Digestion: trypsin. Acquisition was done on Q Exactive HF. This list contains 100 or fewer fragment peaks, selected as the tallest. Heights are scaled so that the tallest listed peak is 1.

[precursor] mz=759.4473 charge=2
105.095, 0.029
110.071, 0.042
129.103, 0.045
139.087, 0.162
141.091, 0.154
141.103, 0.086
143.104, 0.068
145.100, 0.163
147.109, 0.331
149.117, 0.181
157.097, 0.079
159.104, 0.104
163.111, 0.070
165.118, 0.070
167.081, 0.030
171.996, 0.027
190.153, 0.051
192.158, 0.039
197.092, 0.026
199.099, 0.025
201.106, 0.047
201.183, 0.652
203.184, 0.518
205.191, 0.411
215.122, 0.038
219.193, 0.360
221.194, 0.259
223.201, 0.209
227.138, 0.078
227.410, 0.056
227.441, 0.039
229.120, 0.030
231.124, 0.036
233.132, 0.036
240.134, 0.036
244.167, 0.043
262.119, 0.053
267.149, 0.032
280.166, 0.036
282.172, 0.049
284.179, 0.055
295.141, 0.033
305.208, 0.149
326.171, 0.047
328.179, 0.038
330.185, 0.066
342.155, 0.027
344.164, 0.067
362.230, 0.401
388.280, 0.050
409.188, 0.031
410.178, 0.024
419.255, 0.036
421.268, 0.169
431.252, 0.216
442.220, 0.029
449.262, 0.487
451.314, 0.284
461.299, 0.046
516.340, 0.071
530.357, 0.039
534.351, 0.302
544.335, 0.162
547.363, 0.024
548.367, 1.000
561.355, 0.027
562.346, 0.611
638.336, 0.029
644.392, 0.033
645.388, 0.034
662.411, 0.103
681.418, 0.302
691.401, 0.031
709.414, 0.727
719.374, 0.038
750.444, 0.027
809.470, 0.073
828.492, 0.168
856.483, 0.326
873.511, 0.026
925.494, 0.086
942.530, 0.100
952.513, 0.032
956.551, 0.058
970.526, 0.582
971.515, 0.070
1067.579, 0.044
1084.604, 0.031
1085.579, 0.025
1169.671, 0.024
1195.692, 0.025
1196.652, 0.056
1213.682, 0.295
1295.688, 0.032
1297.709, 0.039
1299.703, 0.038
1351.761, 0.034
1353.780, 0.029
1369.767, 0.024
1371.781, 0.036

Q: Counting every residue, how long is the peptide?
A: A total of 8 residues.

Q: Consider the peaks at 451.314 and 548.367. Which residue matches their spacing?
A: The distance between the peaks is 97.053, which fits the residue mass of proline (P), 97.053.

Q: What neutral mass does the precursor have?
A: Take the m/z, subtract 1.00728, multiply what remains by 2, and you get 1516.880 Da.

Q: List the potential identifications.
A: (+304.21)-GSLFFNPK(+304.21) (99%)

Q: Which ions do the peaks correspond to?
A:
262.119	int FN
267.149	int FF-CO
295.141	int FF
305.208	cleaved tag
362.230	b1
421.268	a2
431.252	b2-H2O
449.262	b2
451.314	y1
530.357	y2-H2O
534.351	a3
544.335	b3-H2O
548.367	y2
562.346	b3
645.388	y3-NH3
662.411	y3
681.418	a4
691.401	b4-H2O
709.414	b4
750.444	precursor-H2O++
809.470	y4
828.492	a5
856.483	b5
942.530	a6
952.513	b6-H2O
956.551	y5
970.526	b6
1067.579	b7